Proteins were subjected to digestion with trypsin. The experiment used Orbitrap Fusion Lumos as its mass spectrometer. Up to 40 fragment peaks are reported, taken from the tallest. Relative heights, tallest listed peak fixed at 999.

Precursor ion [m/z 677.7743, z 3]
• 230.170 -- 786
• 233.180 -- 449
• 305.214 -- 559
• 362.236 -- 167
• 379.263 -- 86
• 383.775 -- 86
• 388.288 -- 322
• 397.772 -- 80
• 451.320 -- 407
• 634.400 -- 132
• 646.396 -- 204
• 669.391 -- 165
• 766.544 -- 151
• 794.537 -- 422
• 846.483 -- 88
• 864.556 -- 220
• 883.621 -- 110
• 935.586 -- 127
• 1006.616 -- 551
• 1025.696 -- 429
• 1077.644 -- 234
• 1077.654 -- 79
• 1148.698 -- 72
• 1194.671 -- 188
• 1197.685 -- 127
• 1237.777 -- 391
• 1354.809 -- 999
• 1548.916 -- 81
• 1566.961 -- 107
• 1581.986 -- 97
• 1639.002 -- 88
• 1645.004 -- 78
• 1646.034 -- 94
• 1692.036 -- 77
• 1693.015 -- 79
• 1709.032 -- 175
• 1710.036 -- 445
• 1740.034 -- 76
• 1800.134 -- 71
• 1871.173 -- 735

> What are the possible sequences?
(+304.21)-GK(+304.21)PDAAK(+304.21)K(+304.21) [0.99]

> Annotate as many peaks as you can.
305.214 (whole tag), 362.236 (b1), 397.772 (b2^2), 451.320 (y1), 766.544 (a2), 794.537 (b2), 883.621 (y2), 1006.616 (b4), 1025.696 (y4), 1077.654 (b5), 1148.698 (b6), 1237.777 (y6)

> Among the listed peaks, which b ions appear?
b1, b2, b4, b5 and b6.

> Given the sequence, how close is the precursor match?
The theoretical m/z is 677.7738, which gives an error of +0.8 ppm.

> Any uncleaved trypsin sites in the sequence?
1 altogether: after K7.